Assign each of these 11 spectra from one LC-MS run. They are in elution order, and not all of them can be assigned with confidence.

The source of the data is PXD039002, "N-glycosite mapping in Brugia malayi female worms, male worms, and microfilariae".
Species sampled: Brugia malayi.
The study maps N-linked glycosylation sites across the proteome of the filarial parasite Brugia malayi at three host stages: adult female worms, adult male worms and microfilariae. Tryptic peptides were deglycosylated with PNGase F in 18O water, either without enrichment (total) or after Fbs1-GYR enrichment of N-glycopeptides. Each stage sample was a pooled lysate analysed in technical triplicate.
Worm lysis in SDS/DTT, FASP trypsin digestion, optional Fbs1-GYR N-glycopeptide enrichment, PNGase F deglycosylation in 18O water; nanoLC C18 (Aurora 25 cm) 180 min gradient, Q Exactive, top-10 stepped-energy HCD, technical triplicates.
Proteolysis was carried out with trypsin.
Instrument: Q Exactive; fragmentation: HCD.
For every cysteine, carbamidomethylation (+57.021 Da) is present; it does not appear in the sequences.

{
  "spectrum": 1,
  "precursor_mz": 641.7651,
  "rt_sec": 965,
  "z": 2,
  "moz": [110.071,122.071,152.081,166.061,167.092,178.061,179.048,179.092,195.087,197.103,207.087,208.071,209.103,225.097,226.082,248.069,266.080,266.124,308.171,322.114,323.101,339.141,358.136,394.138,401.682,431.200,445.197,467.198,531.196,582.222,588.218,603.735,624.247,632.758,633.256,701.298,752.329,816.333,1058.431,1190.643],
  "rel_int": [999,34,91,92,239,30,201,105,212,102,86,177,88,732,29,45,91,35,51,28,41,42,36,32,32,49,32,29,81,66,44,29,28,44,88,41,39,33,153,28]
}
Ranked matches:
#1 SHNQDLGHAGSC (prob. 99%)
Assigned peaks:
* 110.071 = immonium H
* 167.092 = internal-GH-28
* 179.048 = y1
* 195.087 = internal-GH
* 197.103 = a2
* 207.087 = b2-18
* 209.103 = internal-HA
* 225.097 = b2
* 248.069 = y2-18
* 266.080 = y2
* 266.124 = internal-GHA
* 308.171 = internal-LGH
* 322.114 = b3-17
* 323.101 = y3
* 339.141 = b3
* 358.136 = internal-NQD
* 394.138 = y4
* 445.197 = b8^2+
* 467.198 = b4
* 531.196 = y5
* 582.222 = b5
* 588.218 = y6
* 632.758 = prec-18^2+
* 633.256 = prec-17^2+
* 701.298 = y7
* 752.329 = b7
* 816.333 = y8
* 1058.431 = y10

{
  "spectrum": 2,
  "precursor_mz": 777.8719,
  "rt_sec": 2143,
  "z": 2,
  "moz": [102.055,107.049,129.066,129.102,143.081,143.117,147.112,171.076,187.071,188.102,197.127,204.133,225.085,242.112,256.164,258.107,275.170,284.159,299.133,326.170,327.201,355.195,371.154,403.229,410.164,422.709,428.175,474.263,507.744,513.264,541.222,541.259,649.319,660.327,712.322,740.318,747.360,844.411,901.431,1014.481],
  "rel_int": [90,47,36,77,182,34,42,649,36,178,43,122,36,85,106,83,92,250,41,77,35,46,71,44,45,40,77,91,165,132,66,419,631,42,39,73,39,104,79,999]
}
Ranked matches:
#1 AGEP(ox)GLP(ox)GPSGEAGAAGK (prob. 90%)
Assigned peaks:
* 102.055 = immonium E
* 129.066 = b2
* 129.102 = y1-18
* 143.081 = internal-AA
* 147.112 = y1
* 171.076 = internal-P(ox)G
* 187.071 = internal-GE
* 204.133 = y2
* 242.112 = internal-GPS
* 258.107 = b3
* 275.170 = y3
* 284.159 = internal-P(ox)GL
* 299.133 = internal-GPSG
* 371.154 = b4
* 403.229 = y5
* 410.164 = b5-18
* 422.709 = y10^2+
* 428.175 = b5
* 474.263 = y6
* 507.744 = y12^2+
* 513.264 = a6
* 541.222 = internal-P(ox)GPSGE
* 541.259 = b6
* 649.319 = y15^2+
* 660.327 = y8
* 747.360 = y9
* 844.411 = y10
* 901.431 = y11
* 1014.481 = y12

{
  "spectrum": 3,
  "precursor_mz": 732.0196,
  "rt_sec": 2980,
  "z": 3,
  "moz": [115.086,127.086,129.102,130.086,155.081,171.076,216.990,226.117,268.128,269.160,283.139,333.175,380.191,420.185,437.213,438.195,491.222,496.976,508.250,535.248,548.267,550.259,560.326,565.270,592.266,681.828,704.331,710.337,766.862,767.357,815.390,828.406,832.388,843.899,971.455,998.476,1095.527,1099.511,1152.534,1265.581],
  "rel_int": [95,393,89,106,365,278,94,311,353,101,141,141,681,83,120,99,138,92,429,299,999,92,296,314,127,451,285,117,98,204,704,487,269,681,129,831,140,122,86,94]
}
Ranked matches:
#1 GAPGPQGPP(ox)GPP(ox)GPP(ox)GPP(ox)GLDGEK (prob. 70%)
#2 other (prob. 30%)
Assigned peaks:
* 127.086 = internal-PG-28
* 129.102 = y1-18
* 130.086 = y1-17
* 155.081 = internal-PG
* 171.076 = internal-P(ox)G
* 226.117 = b3
* 268.128 = internal-GPP(ox)
* 283.139 = b4
* 333.175 = y3
* 380.191 = b5
* 437.213 = internal-PGPQG
* 438.195 = internal-P(ox)GPP(ox)G
* 491.222 = b6-17
* 508.250 = b6
* 535.248 = internal-PP(ox)GPP(ox)G
* 548.267 = y11^2+
* 550.259 = internal-PQGPP(ox)G
* 565.270 = b7
* 681.828 = y14^2+
* 710.337 = y15^2+
* 766.862 = y16^2+
* 815.390 = y17^2+
* 828.406 = y8
* 832.388 = b10
* 843.899 = y18^2+
* 998.476 = y10
* 1095.527 = y11
* 1099.511 = b13

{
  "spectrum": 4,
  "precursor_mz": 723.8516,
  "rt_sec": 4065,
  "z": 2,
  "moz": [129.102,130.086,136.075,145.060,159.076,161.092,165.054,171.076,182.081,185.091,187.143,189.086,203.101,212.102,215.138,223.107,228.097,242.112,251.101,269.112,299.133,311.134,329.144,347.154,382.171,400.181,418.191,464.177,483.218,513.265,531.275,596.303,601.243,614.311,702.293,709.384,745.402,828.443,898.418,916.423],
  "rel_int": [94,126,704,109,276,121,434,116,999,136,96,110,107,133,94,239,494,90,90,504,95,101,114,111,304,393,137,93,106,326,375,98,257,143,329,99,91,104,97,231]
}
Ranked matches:
#1 TSGTAITLTTGSSSY (prob. 99%)
Assigned peaks:
* 136.075 = immonium Y
* 145.060 = internal-SG
* 159.076 = internal-GT
* 161.092 = a2
* 171.076 = b2-18
* 182.081 = y1
* 185.091 = internal-TT-18
* 187.143 = internal-IT-28
* 189.086 = b2
* 203.101 = internal-TT
* 215.138 = internal-IT
* 228.097 = b3-18
* 251.101 = y2-18
* 269.112 = y2
* 329.144 = b4-18
* 347.154 = b4
* 400.181 = b5-18
* 418.191 = b5
* 513.265 = b6-18
* 531.275 = b6
* 601.243 = y6
* 614.311 = b7-18
* 702.293 = y7
* 745.402 = b8
* 828.443 = b9-18
* 898.418 = y9-18
* 916.423 = y9

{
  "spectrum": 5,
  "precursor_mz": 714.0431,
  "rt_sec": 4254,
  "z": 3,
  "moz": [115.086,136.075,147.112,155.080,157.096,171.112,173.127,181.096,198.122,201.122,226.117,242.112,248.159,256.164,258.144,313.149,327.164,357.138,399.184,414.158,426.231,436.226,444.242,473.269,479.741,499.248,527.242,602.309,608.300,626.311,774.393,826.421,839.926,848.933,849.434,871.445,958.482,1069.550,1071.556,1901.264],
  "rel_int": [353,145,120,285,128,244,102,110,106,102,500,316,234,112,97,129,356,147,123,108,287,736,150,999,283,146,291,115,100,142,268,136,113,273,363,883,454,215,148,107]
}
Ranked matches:
#1 AAISTPGSN(deam)GIVISPTAEPQTK (prob. 90%)
Assigned peaks:
* 115.086 = a2
* 147.112 = y1
* 155.080 = internal-PG
* 171.112 = internal-GI
* 173.127 = internal-IS-28
* 198.122 = internal-PQ-28
* 201.122 = internal-IS
* 226.117 = internal-PQ
* 242.112 = internal-PGS
* 248.159 = y2
* 256.164 = b3
* 327.164 = internal-PQT
* 357.138 = internal-PGSN(deam)
* 399.184 = internal-PTAE
* 414.158 = internal-PGSN(deam)G
* 426.231 = b5-18
* 436.226 = y8^2+
* 444.242 = b5
* 473.269 = y4
* 479.741 = y9^2+
* 527.242 = internal-PGSN(deam)GI
* 602.309 = y5
* 774.393 = y7
* 839.926 = y17-18^2+
* 848.933 = y17^2+
* 849.434 = y17^2+ M+1
* 871.445 = y8
* 958.482 = y9
* 1069.550 = b12
* 1071.556 = y10

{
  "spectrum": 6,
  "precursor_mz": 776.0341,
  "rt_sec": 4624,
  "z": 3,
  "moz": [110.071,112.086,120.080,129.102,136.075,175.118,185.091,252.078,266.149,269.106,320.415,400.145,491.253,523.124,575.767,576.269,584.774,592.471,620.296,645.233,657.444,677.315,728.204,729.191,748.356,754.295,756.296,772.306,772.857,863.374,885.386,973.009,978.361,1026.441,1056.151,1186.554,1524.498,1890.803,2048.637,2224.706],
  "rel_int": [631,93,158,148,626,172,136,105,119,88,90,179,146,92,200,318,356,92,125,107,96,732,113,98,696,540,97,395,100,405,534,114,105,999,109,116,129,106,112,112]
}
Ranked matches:
#1 MMHEGSVIVTTIYDAGETNTR via the M+1 peak (prob. 99%)
Assigned peaks:
* 110.071 = immonium H
* 112.086 = immonium R-17
* 136.075 = immonium Y
* 175.118 = y1
* 269.106 = internal-MH
* 400.145 = b3
* 491.253 = y4
* 584.774 = b11-18^2+
* 620.296 = y5
* 677.315 = y6
* 748.356 = y7
* 754.295 = b7-18
* 772.306 = b7
* 863.374 = y8
* 885.386 = b8
* 1026.441 = y9
* 1186.554 = b11

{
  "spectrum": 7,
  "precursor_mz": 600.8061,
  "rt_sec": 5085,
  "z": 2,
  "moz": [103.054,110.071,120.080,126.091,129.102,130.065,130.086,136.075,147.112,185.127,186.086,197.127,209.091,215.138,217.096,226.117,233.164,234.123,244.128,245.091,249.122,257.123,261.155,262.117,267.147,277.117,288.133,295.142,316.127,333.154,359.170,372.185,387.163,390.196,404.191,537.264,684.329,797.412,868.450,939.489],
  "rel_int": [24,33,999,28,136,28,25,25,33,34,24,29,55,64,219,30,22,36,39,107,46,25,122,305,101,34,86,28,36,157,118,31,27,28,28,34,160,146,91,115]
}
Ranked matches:
#1 FNAAIFFENK (prob. 99%)
Assigned peaks:
* 120.080 = immonium F
* 129.102 = y1-18
* 130.086 = y1-17
* 147.112 = y1
* 185.127 = internal-AI
* 186.086 = internal-NA
* 234.123 = a2
* 244.128 = y2-17
* 245.091 = b2-17
* 249.122 = internal-FE-28
* 257.123 = internal-NAA
* 261.155 = y2
* 262.117 = b2
* 267.147 = internal-FF-28
* 277.117 = internal-FE
* 295.142 = internal-FF
* 316.127 = b3-17
* 333.154 = b3
* 372.185 = y3-18
* 387.163 = b4-17
* 390.196 = y3
* 404.191 = b4
* 537.264 = y4
* 684.329 = y5
* 797.412 = y6
* 868.450 = y7
* 939.489 = y8

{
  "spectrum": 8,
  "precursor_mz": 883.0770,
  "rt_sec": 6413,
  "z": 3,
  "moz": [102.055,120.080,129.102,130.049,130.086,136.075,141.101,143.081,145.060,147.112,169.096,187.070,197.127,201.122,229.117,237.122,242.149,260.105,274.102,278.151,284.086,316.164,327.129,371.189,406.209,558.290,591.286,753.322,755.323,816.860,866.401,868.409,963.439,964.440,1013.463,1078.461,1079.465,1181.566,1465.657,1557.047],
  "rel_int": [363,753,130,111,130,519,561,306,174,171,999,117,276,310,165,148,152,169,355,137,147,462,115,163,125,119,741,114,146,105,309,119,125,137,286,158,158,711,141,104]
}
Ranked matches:
#1 AAVEN(deam)GASYVDISGEPAFLESMQMK via the M+2 peak (prob. 90%)
Assigned peaks:
* 102.055 = immonium E
* 120.080 = immonium F
* 129.102 = y1-18
* 130.086 = y1-17
* 136.075 = immonium Y
* 141.101 = internal-PA-28
* 143.081 = b2
* 145.060 = internal-SG
* 147.112 = y1
* 169.096 = internal-PA
* 187.070 = internal-GE
* 201.122 = internal-IS
* 229.117 = internal-VE
* 242.149 = b3
* 260.105 = internal-MQ
* 274.102 = internal-SGE
* 278.151 = y2
* 316.164 = internal-PAF
* 371.189 = b4
* 406.209 = y3
* 558.290 = internal-PAFLE
* 591.286 = y10^2+
* 753.322 = y6
* 866.401 = y7
* 963.439 = b10
* 964.440 = y17-17^2+
* 1013.463 = y8
* 1078.461 = b11
* 1079.465 = b11 M+1
* 1181.566 = y10

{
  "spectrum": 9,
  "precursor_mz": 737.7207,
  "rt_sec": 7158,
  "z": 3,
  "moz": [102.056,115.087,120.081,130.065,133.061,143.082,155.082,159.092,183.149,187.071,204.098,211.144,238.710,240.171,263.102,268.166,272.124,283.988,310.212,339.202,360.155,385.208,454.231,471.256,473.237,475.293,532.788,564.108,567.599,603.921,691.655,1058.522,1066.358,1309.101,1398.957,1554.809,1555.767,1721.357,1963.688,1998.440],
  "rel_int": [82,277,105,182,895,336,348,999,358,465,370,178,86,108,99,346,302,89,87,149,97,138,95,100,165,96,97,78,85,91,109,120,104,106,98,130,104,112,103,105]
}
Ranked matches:
#1 AAEILFRPDIIGEEWPGIAN (prob. 90%)
Assigned peaks:
* 102.056 = immonium E
* 115.087 = a2
* 120.081 = immonium F
* 133.061 = y1
* 143.082 = b2
* 155.082 = internal-PG
* 159.092 = immonium W
* 187.071 = y2-17
* 204.098 = y2
* 268.166 = internal-PGI
* 272.124 = b3
* 339.202 = internal-PGIA
* 385.208 = b4
* 454.231 = y5-17
* 471.256 = y5
* 1554.809 = b14

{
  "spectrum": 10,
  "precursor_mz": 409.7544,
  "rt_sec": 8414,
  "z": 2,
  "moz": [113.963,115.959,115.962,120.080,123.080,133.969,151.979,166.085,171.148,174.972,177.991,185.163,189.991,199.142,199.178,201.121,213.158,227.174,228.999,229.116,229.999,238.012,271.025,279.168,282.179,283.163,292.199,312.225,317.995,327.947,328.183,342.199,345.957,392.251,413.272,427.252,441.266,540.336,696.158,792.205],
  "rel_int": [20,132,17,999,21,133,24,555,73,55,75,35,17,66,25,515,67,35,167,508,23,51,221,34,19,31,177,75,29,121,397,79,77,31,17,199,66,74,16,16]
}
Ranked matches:
#1 DLVVLLF (prob. 95%)
Assigned peaks:
* 120.080 = immonium F
* 166.085 = y1
* 171.148 = internal-VV-28
* 185.163 = internal-LV-28
* 199.142 = internal-VV
* 199.178 = internal-LL-28
* 201.121 = a2
* 213.158 = internal-LV
* 227.174 = internal-LL
* 229.116 = b2
* 279.168 = y2
* 312.225 = internal-LVV
* 328.183 = b3
* 392.251 = y3
* 427.252 = b4
* 540.336 = b5

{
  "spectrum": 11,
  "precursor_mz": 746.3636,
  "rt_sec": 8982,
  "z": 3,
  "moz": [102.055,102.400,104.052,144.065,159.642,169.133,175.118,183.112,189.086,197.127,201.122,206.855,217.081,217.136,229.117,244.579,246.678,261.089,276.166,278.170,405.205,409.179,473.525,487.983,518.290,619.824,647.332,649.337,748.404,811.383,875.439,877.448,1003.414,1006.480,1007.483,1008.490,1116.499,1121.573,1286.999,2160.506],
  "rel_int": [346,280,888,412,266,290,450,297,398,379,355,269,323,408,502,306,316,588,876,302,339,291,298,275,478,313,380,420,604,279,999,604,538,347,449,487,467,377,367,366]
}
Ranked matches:
#1 DTSGLDDLDAILMEVELETR via the M+2 peak (prob. 99%)
Assigned peaks:
* 102.055 = immonium E
* 104.052 = immonium M
* 175.118 = y1
* 189.086 = a2
* 217.081 = b2
* 276.166 = y2
* 405.205 = y3
* 518.290 = y4
* 647.332 = y5
* 875.439 = y7
* 1003.414 = b10
* 1006.480 = y8
* 1007.483 = y8 M+1
* 1008.490 = y8 M+2
* 1116.499 = b11